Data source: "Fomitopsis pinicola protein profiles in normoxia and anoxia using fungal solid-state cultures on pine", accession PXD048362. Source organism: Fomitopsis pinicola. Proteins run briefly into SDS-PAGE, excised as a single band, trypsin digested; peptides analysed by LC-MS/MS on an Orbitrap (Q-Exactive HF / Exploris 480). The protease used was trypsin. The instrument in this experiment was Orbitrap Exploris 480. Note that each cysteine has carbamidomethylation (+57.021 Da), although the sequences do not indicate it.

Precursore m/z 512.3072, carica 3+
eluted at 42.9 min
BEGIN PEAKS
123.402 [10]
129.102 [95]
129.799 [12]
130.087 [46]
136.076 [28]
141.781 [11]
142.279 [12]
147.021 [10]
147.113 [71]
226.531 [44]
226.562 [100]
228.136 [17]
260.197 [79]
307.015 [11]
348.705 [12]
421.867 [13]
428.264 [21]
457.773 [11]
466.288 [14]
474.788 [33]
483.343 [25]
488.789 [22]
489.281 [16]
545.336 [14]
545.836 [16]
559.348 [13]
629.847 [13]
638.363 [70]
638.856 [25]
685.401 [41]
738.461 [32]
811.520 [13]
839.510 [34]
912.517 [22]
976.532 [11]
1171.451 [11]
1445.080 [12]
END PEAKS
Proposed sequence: LRGALLNTHLADLK (confidence 90%)
Modifications: none; Elemental formula: C68H119N21O19; Precursor error: +0.4 ppm; Explained intensity: 51%; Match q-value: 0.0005
Matched peaks:
y1-18 129.102
y2 260.197
y1 147.113
b12(2+) 638.363
y1-17 130.087
b8 839.510
b7 738.461
b9(2+) 488.789
b10(2+)+i 545.836
b10(2+) 545.336
y5 559.348
b12-17(2+) 629.847
a8 811.520
y6(2+) 348.705